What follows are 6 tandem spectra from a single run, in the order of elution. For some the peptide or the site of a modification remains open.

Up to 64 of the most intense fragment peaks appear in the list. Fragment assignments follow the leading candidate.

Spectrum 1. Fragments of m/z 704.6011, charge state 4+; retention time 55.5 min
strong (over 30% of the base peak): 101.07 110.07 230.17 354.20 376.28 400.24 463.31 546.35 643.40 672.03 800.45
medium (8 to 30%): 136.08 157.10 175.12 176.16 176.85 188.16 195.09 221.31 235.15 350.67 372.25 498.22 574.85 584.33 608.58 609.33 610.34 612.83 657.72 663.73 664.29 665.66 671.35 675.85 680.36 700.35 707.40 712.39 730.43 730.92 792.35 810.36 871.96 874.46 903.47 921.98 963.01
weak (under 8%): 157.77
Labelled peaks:
376.28: y1 +K[TMT6plex]
463.31: y2 +S
610.34: y3 +M[Oxidation]
707.40: y4 +P
354.20: y4++
903.47: y12++
498.22: b2 +[TMT6plex]-ST[Phospho]
810.36: b5 +PSQ
546.35: y3-CH4SO
643.40: y4-CH4SO
730.43: y5-CH4SO
400.24: b2-H3PO4
584.33: b4-H3PO4
664.29: b4-H2O
712.39: b5-H3PO4
792.35: b5-H2O
700.35: parent-NH3++++
101.07: imm Q
110.07: imm H
230.17: tag ion
Suggested sequence: [TMT6plex]-ST[Phospho]PSQVTSEEK[TMT6plex]DGHSPM[Oxidation]SK[TMT6plex]
Conf.: 70%
Other possibilities: [TMT6plex]-S[Phospho]TPSQVTSEEK[TMT6plex]DGHSPM[Oxidation]SK[TMT6plex] [15%]
Same sequence; the site is what is uncertain.
Source protein: Microtubule-associated protein 1A (Map1a, Q9QYR6); Taxon: Mus musculus

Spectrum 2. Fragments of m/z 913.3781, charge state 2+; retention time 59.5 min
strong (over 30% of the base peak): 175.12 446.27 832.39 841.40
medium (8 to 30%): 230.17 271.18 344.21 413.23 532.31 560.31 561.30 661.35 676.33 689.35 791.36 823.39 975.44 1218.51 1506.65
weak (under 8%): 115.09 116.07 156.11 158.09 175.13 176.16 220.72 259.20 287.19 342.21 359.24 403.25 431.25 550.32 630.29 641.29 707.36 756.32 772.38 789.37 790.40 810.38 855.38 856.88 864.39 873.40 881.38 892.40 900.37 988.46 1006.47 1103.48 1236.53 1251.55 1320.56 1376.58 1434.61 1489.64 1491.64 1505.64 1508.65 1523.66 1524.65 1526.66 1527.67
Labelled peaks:
175.12: y1 +R
359.24: y3 +AI
446.27: y4 +S
561.30: y5 +D
676.33: y6 +D
791.36: y7 +D
892.40: y8 +T
287.19: b1 +[TMT6plex]-G
344.21: b2 +G
158.09: y1-NH3
271.18: y2-NH3
342.21: y3-NH3
975.44: y9-CH4SO
1251.55: y11-CH4SO
413.23: b3-H3PO4
560.31: b4-H3PO4
689.35: b5-H3PO4
259.20: a1
864.39: parent-H3PO4++
881.38: parent-CH4SO++
230.17: tag ion
Suggested sequence: [TMT6plex]-GGS[Phospho]FEM[Oxidation]TDDDSAIR
Conf.: 90%
Other possibilities: [TMT6plex]-GGSFEM[Oxidation]T[Phospho]DDDSAIR [10%]
Same sequence; the site is what is uncertain.
Formula: C68[13C]4H114N18[15N]O32PS; Intensity explained: 46%

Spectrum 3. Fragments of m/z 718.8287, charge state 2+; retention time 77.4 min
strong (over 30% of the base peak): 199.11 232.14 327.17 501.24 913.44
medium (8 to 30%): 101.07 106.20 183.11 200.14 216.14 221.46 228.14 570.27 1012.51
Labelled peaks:
232.14: y2 +GR
501.24: y5 +PGD
199.11: b2 +[Acetyl]-GV
327.17: b3 +Q
570.27: y6-H3PO4
913.44: y9-H3PO4
1012.51: y10-H3PO4
200.14: internal VQ-CO
228.14: internal VQ
101.07: imm Q
Suggested sequence: [Acetyl]-GVQVETIS[Phospho]PGDGR
Conf.: 90%
Other possibilities: [Acetyl]-GVQVET[Phospho]ISPGDGR [5%]
Same sequence; the site is what is uncertain.
Formula: C56H94N17O25P; Intensity explained: 85%; Source protein: Peptidyl-prolyl cis-trans isomerase FKBP1A (Fkbp1a, P26883); Taxon: Mus musculus

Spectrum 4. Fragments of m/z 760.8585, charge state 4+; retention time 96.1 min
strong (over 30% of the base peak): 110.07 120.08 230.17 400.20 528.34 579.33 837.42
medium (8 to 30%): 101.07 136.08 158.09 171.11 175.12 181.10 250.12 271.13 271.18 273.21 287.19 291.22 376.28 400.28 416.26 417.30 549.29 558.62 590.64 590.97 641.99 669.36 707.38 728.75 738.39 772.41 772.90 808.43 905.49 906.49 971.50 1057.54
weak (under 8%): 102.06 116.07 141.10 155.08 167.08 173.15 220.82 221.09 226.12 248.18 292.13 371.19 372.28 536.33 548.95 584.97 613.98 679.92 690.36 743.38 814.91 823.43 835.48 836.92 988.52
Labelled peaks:
175.12: y1 +R
416.26: y4 +GAL
579.33: y5 +Y
707.38: y6 +Q
808.43: y7 +T
905.49: y8 +P
287.19: b1 +[TMT6plex]-G
400.28: b2 +L
528.34: b3 +Q
906.49: b7
669.36: b10++ +FQR
158.09: y1-NH3
271.18: y2-NH3
690.36: y6-NH3
988.52: y9-H3PO4
772.41: b12-H3PO4++
836.92: b13-H3PO4++
372.28: a2
221.09: internal YG
292.13: internal QY
101.07: imm Q
102.06: imm E
110.07: imm H
120.08: imm F
136.08: imm Y
230.17: tag ion
772.90: b12-H3PO4++ isotope
Suggested sequence: [TMT6plex]-GLQFGSSFQRHS[Phospho]EPST[Phospho]PTQYGALR
Conf.: 80%
Other possibilities: [TMT6plex]-GLQFGSSFQRHS[Phospho]EPS[Phospho]TPTQYGALR [10%]
Same sequence; the site is what is uncertain.
Source protein: Disks large-associated protein 2 (Dlgap2, Q8BJ42); Taxon: Mus musculus

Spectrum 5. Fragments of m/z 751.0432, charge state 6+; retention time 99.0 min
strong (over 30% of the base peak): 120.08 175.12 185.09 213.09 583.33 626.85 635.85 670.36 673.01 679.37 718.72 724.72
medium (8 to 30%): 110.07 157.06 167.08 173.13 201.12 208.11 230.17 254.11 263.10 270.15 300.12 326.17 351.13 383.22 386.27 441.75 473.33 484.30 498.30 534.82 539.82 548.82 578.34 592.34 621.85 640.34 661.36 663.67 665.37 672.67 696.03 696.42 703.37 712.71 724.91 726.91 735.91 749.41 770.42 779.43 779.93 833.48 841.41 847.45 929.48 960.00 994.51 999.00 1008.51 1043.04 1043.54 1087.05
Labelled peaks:
175.12: y1 +R
383.22: y3 +AH
583.33: y5 +SL
696.42: y6 +I
833.48: y7 +H
724.91: y10++ +K[TMT6plex]EE
960.00: y14++
640.34: y14+++
386.27: b1 +[TMT6plex]-R
441.75: b6++
498.30: b7++ +L
548.82: b8++ +T
592.34: b9++ +S
635.85: b10++ +S
679.37: b11++ +S
735.91: b12++ +L
779.43: b13++ +S
994.51: y15-H3PO4++
1043.04: y16-H3PO4++
539.82: b8-H2O++
626.85: b10-H2O++
670.36: b11-H2O++
726.91: b12-H2O++
770.42: b13-H2O++
167.08: internal PS-H2O
173.13: internal SL-CO
185.09: internal PS
201.12: internal SL
213.09: internal PD
263.10: internal FD
300.12: internal SPD
326.17: internal PDI
110.07: imm H
120.08: imm F
230.17: tag ion
779.93: b13++ isotope
1043.54: y16-H3PO4++ isotope
Suggested sequence: [TMT6plex]-RPPSQSLTSSSLSSPDIFDSPS[Phospho]PEEDK[TMT6plex]EEHISLAHR
Conf.: 80%
Other possibilities: [TMT6plex]-RPPSQSLTSSSLSSPDIFDS[Phospho]PSPEEDK[TMT6plex]EEHISLAHR [5%]; none of these [15%]
Same sequence; the site is what is uncertain.
Source protein: SH3 domain-containing kinase-binding protein 1 (Sh3kbp1, Q8R550); Taxon: Mus musculus

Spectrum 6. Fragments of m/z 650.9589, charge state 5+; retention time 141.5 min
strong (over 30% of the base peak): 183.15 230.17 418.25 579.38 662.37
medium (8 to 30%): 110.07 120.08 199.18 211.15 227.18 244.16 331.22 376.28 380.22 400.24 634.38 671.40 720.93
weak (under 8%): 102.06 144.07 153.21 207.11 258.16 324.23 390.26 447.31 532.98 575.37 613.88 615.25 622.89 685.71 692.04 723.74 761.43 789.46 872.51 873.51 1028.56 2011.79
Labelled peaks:
376.28: y1 +K[TMT6plex]
447.31: y2 +A
575.37: y3 +Q
579.38: y6++ +PK[TMT6plex]Q
331.22: b1 +[TMT6plex]-T
418.25: b2 +S
662.37: b4 +PF
872.51: b6 +PI
613.88: y7-H3PO4++
671.40: y8-H3PO4++
720.93: y9-H3PO4++
789.46: y10-H3PO4++
400.24: b2-H2O
390.26: a2
634.38: a4
183.15: internal PI-CO
199.18: internal IL-CO
211.15: internal PI
227.18: internal IL
324.23: internal PIL
102.06: imm E
110.07: imm H
120.08: imm F
230.17: tag ion
Suggested sequence: [TMT6plex]-TSPFPILLSFENHVDS[Phospho]PK[TMT6plex]QQAK[TMT6plex]
Conf.: 99%
Formula: C137[13C]12H236N32[15N]3O43P; Intensity explained: 82%

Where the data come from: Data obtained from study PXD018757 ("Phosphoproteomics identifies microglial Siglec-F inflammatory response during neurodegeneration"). The sample was obtained from Mus musculus. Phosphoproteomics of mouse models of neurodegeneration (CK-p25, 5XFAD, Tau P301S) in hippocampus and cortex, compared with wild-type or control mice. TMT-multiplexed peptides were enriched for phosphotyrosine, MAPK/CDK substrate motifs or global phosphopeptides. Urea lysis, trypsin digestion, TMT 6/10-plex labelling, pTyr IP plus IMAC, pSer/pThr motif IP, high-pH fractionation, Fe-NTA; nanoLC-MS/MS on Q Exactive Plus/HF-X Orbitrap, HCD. The sample: method: TMT labelled, phosphopeptide enrichment, LC-MS/MS. Enzyme: trypsin. The spectra were recorded with HCD fragmentation.